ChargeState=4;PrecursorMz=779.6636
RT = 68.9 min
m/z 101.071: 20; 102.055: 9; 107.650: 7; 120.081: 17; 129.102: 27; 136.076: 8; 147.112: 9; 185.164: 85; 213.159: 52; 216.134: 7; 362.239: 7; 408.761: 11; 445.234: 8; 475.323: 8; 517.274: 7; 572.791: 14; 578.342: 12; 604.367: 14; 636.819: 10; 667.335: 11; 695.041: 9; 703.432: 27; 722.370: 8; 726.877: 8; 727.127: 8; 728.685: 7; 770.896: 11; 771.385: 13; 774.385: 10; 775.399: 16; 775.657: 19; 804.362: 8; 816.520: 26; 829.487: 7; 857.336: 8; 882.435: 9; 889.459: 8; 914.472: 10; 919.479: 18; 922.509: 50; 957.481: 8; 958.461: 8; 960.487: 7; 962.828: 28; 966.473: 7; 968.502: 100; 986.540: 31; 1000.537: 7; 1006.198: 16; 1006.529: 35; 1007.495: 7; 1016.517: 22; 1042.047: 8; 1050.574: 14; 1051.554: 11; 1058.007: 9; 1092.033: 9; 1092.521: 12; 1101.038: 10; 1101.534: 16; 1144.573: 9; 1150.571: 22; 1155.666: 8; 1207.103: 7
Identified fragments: immonium Q = 101.071, immonium E = 102.055, immonium F = 120.081, y1-H2O = 129.102, y1 = 147.112, a2 = 185.164, b2 = 213.159, int(SK) = 216.134, y3 = 362.239, y7^2+ = 408.761, y4 = 475.323, b10^2+ = 572.791, y5 = 604.367, b11^2+ = 636.819, y6 = 703.432, precursor-NH3^4+ = 775.399, precursor-NH3^4+ iso1 = 775.657, y7 = 816.520, y14^2+ = 829.487, y24^3+ = 919.479, y16^2+ = 922.509, y25^3+ = 968.502, y17^2+ = 986.540, y26^3+ = 1006.198, y26^3+ iso1 = 1006.529, b9 = 1016.517, y18-NH3^2+ = 1042.047, y18^2+ = 1050.574, b19-H2O^2+ = 1092.033, b19-NH3^2+ = 1092.521, b19^2+ = 1101.038, b19^2+ iso1 = 1101.534, b10 = 1144.573, b20^2+ = 1150.571, b21^2+ = 1207.103
Interpretation: VLFGREEGQQQGEERLQESVIVEISKK (firm)
Backbone bonds with an ion: 14 of 26; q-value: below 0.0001

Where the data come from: Recorded for this sample: material: tempeh; extract: SDS lysate, S-Trap tryptic peptides. The proteins had been digested by trypsin. Note that the data were acquired on Orbitrap Exploris 480 with HCD fragmentation.